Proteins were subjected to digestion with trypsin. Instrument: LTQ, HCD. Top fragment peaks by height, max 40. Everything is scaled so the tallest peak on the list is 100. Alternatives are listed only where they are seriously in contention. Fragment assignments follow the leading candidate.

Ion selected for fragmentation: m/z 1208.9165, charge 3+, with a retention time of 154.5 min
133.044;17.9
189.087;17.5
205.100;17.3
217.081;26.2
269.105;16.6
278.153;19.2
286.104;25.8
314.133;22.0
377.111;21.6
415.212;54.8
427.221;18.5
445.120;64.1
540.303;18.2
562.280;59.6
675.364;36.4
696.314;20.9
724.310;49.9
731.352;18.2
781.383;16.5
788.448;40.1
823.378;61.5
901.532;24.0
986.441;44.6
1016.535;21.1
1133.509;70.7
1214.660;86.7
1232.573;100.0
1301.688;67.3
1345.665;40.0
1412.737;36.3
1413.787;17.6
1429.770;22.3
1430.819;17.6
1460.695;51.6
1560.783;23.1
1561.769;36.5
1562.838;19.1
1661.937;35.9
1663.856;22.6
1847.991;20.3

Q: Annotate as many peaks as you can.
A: y2 +MK at 278.153, y3 +H at 415.212, y4 +F at 562.280, y5 +L at 675.364, y6 +L at 788.448, y7 +I at 901.532, y10 +PTD at 1214.660, y11 +S at 1301.688, y12 +Q at 1429.770, y13 +M at 1560.783, b2 +TD at 217.081, b3 +C(cam) at 377.111, b6 +PIH at 724.310, b7 +V at 823.378, b8 +Y at 986.441, b9 +F at 1133.509, b10 +V at 1232.573, b11 +L at 1345.665, b12 +D at 1460.695, b13++ +T at 781.383, y12-NH3 at 1412.737, a2 at 189.087, a6 at 696.314, HM internal at 269.105, PTD internal at 314.133, PTDI internal at 427.221, PTDIL internal at 540.303, Imm-C(cam) at 133.044, y13 M+1 at 1561.769

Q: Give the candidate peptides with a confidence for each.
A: TDC(cam)PIHVYFVLDTSESVTMQSPTDILLFHMK
Certainty: 0.99
Other possibilities: none close

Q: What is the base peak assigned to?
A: That peak, m/z 1232.573, is b10: the first 10 residues (TDCPIHVYFV), charge 1+.

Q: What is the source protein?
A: Collagen alpha-2(VI) chain (COL6A2, P12110), residues 41 to 71.

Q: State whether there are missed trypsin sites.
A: No site was missed.

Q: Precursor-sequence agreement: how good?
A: Expected m/z 1208.9189; deviation -2.0 ppm.